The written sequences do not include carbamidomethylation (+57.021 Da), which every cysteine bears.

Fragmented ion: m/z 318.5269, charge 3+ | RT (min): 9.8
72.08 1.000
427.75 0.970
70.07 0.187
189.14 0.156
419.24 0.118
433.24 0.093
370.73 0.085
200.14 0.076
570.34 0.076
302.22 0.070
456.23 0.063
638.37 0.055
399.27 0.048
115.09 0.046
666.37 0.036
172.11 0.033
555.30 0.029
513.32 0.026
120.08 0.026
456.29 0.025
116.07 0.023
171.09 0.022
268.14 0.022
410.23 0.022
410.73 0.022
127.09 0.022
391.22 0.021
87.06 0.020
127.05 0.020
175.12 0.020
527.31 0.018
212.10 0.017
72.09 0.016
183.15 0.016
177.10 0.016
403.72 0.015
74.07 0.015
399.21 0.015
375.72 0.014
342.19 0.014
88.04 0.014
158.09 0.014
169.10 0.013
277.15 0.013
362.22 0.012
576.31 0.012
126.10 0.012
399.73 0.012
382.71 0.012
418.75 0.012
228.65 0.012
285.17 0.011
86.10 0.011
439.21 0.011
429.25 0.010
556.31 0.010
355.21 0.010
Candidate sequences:
- VNR[Methyl]GGGPIR[Methyl], 0.90
Modified residues: methylation on R3 and methylation on R9
Molecular formula: C40H72N16O11
Precursor mass error: +2.3 ppm
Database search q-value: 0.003
Taxon: Homo sapiens
Observed mass: 952.559 Da
Residues the ladder does not order: none
Fragment annotation: 70.07 P immonium | 72.08 V immonium | 86.10 L/I immonium | 87.06 N immonium | 172.11 y1-NH3 | 189.14 y1 | 200.14 y3²⁺ | 212.10 internal-GGP | 228.65 y4²⁺ | 285.17 internal-NR[Methyl] | 302.22 y2 | 342.19 internal-NR[Methyl]G | 362.22 y7-NH3²⁺ | 370.73 y7²⁺ | 399.21 internal-NR[Methyl]GG | 399.27 y3 | 419.24 y8-NH3²⁺ | 427.75 y8²⁺ | 456.29 y4 | 513.32 y5 | 527.31 a6 | 555.30 b6 | 570.34 y6

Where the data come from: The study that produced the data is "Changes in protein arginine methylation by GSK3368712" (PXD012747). Sample source (organism): Homo sapiens. Enzymatic digestion was performed using trypsin. Fragmentation mode: HCD.